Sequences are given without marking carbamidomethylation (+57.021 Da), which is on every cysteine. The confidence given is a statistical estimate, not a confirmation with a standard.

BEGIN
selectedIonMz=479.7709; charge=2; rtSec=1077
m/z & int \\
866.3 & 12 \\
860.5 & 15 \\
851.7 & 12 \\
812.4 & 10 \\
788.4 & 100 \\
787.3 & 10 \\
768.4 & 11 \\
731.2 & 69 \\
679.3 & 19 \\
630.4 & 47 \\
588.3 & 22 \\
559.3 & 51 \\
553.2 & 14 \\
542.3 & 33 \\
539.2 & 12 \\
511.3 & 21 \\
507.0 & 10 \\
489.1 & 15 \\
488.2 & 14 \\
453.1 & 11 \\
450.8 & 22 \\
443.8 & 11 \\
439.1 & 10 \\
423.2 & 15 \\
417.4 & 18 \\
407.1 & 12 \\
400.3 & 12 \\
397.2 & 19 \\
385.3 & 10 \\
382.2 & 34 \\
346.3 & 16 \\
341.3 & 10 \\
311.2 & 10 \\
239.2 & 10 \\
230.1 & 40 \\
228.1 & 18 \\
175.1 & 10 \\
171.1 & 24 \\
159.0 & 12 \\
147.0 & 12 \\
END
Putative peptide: VAGTAAAAAQK
Est. probability: 99%
Alternative assignments: none found
Mods: none; Elemental formula: C40H71N13O14; Mass error: +3.0 ppm; Explained intensity: 56%; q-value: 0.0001; Observed mass: 957.527 Da; Stretches of unproven order: V1-A2, A9-Q10
Ions assigned:
y1: 147.0
y3: 346.3
y4: 417.4
y5: 488.2
y6: 559.3
y7: 630.4
y8: 731.2
y9: 788.4
b2: 171.1
b3: 228.1
b5: 400.3
b7: 542.3
b10: 812.4
b4-H2O: 311.2
b5-H2O: 382.2

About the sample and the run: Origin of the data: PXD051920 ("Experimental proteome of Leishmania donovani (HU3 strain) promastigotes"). Sample organism: Leishmania donovani. Sample conditions: strain: HU3; material: promastigote cells; time: mid-logarithmic growth phase; medium: RPMI with 10% fetal bovine serum and hemin. Digestion protease: trypsin. Analysis was carried out on LTQ Orbitrap Velos. Fragment tolerance: 0.5 m/z.